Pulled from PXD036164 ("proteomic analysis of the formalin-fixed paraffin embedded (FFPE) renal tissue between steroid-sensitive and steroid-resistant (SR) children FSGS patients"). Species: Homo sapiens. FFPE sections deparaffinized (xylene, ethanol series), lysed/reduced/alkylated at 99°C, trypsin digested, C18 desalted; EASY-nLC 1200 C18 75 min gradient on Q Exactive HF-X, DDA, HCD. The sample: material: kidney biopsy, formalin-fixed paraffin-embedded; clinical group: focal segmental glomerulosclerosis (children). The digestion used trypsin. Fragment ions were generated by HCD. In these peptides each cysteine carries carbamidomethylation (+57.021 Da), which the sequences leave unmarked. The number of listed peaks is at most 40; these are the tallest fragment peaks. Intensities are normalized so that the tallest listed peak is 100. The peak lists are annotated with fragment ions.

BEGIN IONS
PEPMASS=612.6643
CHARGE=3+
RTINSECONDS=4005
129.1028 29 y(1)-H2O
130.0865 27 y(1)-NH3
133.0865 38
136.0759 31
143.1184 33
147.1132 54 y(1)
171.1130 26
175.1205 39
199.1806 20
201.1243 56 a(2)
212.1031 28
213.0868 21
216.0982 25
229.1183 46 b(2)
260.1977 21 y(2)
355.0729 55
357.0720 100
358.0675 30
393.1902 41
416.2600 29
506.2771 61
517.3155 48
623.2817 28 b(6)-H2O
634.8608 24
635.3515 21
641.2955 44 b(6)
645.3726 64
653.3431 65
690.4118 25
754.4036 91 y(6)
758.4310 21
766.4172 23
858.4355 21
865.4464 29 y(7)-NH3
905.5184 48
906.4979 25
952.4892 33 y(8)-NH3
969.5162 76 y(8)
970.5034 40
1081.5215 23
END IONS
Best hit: VENPNSLISQSFM[Oxidation]LLK, probability 90%
Mods: oxidation on M13; Share of listed intensity explained: 34%; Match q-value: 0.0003; From protein: Ankyrin-3 (ANK3, Q12955); Residues: 4124-4139; Measured neutral mass: 1834.971 Da